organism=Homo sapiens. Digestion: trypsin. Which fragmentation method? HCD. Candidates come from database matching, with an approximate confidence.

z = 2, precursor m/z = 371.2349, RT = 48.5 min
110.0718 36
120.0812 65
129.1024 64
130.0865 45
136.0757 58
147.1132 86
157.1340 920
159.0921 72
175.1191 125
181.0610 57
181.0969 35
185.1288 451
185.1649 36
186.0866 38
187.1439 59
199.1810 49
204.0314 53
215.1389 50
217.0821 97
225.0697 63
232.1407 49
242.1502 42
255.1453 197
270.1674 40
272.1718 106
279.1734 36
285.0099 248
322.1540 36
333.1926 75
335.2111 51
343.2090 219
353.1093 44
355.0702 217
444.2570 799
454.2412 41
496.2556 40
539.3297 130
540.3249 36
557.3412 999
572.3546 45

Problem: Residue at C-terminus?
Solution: Arginine, R.

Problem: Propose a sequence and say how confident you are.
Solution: ALLTAPR, 99%

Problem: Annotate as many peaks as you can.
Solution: 157.13 = a2; 175.12 = y1; 185.13 = b2; 187.14 = int LT-CO; 215.14 = int LT; 255.15 = y2-NH3; 270.17 = y5-H2O^2; 272.17 = y2; 279.17 = y5^2; 343.21 = y3; 444.26 = y4; 539.33 = y5-H2O; 557.34 = y5

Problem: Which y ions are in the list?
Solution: y1, y2, y3, y4 and y5.

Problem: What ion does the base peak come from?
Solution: It is y5 at m/z 557.3412: the last 5 residues (LTAPR), charge 1+.

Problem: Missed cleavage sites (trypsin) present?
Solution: No site was missed.

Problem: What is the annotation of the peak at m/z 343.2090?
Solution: The ion observed at m/z 343.2090 is y3. It represents the last 3 residues (APR), charge 1+.